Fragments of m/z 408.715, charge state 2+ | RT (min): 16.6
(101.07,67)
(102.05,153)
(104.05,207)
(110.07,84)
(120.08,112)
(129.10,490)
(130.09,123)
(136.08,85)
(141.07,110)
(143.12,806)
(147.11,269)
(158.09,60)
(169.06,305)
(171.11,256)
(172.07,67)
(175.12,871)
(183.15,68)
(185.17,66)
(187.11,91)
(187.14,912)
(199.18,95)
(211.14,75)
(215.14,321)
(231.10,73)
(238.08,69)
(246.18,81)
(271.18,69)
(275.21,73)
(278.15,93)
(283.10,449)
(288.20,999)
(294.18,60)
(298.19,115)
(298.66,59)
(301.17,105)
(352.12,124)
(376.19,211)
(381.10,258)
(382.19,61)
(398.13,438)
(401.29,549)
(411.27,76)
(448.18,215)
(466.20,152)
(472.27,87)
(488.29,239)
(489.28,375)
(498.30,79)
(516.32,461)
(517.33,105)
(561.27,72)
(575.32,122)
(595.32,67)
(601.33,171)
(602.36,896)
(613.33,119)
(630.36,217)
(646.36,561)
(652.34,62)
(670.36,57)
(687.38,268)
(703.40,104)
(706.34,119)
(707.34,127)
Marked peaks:
175.12,y1
288.20,y2
401.29,y3
516.32,y4
630.36,y5
687.38,y6
158.09,y1-NH3
271.18,y2-NH3
498.30,y4-H2O
613.33,y5-NH3
670.36,y6-NH3
169.06,b2-H2O
283.10,b3-H2O
398.13,b4-H2O
102.05,a1
Sequence: EGNDLLR [high]
Explained intensity: 36%
Protein: ATP synthase subunit beta (atpD, F0RER9)
Position in protein: 192-198
Measured neutral mass: 815.415 Da

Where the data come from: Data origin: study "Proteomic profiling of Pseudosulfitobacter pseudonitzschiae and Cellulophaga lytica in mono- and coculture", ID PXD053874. Organisms in this study: Cellulophaga lytica and Pseudosulfitobacter pseudonitzschiae. Experimental condition: material: cells from agar colonies; medium: RMAR agar (1.2% agar). The peptides result from digestion with trypsin. Precursors were fragmented using HCD; instrument: Orbitrap Exploris 480.